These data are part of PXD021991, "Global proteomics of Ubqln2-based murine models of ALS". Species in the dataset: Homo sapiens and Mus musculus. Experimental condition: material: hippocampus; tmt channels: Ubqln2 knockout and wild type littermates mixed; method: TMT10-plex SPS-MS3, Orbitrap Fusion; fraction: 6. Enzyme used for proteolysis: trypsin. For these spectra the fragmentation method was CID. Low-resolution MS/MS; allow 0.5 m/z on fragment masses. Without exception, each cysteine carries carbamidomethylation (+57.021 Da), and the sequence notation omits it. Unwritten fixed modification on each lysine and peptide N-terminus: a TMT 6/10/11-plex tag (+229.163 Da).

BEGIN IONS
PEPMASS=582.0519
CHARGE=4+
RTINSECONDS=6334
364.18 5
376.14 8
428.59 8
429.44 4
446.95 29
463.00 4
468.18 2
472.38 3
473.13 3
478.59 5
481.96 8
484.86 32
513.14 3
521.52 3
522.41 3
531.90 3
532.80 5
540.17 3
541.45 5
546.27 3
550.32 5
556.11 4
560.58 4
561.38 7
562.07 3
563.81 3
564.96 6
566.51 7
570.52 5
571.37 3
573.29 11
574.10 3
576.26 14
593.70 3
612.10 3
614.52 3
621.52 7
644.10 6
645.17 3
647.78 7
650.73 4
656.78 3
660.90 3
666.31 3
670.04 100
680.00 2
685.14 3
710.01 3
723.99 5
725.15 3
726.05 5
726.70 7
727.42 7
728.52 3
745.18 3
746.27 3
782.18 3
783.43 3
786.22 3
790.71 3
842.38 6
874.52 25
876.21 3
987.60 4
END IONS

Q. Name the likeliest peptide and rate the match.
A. DDIATELPCHHFFHK, 0.99

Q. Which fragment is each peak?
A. 670.04 is y8^2+ | 484.86 is y9^3+ | 446.95 is y8^3+ | 874.52 is b6 | 573.29 is b3 | 376.14 is y1 | 987.60 is b7 | 574.10 is b3 M+1

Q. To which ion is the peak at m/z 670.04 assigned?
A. The peak at m/z 670.04 is y8^2+: the last 8 residues (PCHHFFHK), charge 2+.

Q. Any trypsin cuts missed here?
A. None present.